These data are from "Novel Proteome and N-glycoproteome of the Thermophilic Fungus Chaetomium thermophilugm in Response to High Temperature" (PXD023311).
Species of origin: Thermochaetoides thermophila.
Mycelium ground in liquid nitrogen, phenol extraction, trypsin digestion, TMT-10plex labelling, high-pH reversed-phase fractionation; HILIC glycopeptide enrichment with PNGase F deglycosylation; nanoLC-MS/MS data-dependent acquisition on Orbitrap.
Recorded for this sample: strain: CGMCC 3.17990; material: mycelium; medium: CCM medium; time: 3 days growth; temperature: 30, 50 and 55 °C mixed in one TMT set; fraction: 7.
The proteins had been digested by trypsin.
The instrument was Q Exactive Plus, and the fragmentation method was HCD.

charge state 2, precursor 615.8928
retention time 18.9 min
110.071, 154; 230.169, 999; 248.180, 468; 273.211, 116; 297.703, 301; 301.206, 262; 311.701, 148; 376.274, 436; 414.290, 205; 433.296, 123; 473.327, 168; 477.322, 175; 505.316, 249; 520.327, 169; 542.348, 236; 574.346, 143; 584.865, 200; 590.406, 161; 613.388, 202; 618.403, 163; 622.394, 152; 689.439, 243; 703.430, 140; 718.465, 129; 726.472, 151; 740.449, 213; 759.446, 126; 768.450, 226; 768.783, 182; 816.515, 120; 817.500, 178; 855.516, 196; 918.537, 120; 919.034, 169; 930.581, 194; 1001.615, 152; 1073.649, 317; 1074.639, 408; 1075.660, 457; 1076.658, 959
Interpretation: (+229.16)-ALQAIEK(+229.16) (prob. 0.60); else (+229.16)-AIQALEK(+229.16) (prob. 0.35)
Leucine and isoleucine cannot be told apart here.
Observed mass: 1229.771 Da
Assigned peaks for the leading candidate: 230.169 cleaved tag; 273.211 a1; 301.206 b1; 376.274 y1; 414.290 b2; 505.316 y2; 542.348 b3; 613.388 b4; 618.403 y3; 689.439 y4; 726.472 b5; 817.500 y5; 855.516 b6; 930.581 y6